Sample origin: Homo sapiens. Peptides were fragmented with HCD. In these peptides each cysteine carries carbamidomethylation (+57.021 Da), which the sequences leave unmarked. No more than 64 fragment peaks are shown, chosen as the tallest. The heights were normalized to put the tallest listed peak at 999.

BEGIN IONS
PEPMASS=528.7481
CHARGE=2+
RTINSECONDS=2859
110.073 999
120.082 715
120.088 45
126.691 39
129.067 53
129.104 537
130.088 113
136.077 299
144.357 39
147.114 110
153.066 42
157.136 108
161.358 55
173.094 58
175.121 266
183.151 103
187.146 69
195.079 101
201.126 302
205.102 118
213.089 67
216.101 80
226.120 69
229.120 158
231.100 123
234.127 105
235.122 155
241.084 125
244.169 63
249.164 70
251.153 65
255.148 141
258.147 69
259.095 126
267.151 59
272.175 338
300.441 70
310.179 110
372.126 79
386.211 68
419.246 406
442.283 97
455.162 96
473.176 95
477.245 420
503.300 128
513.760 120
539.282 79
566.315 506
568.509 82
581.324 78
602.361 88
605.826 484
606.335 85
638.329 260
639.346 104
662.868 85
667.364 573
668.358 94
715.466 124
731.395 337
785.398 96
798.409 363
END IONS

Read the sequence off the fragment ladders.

The precursor at m/z 528.7481 with charge 2+ has a neutral mass of 1055.482 Da.

y-ion ladder, read starting at the C-terminus, from H2O plus a proton (19.018):
y1 175.121: +156.103 = R
y2 272.175: +97.054 = P
y3 419.246: +147.071 = F
y4 566.315: +147.069 = F
y5 667.364: +101.049 = T
y6 798.409: +131.045 = M
Final y -> MH+: 258.08 = a gap consistent with E + E

Combined: [gap 258.08]MTFFPR. These steps give only the mass of each gap.

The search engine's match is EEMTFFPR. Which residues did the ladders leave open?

Gap 258.08 -> EE (258.085)
The whole peptide comes to 1055.475 Da, against 1055.482 measured.

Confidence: secure
Assigned peaks: y1 (175.121), y2 (272.175), y3 (419.246), y4 (566.315), y5 (667.364), y6 (798.409), b2 (259.095), y2-NH3 (255.148), b2-H2O (241.084), b3-H2O (372.126), b4-H2O (473.176), a2 (231.100), F immonium (120.082)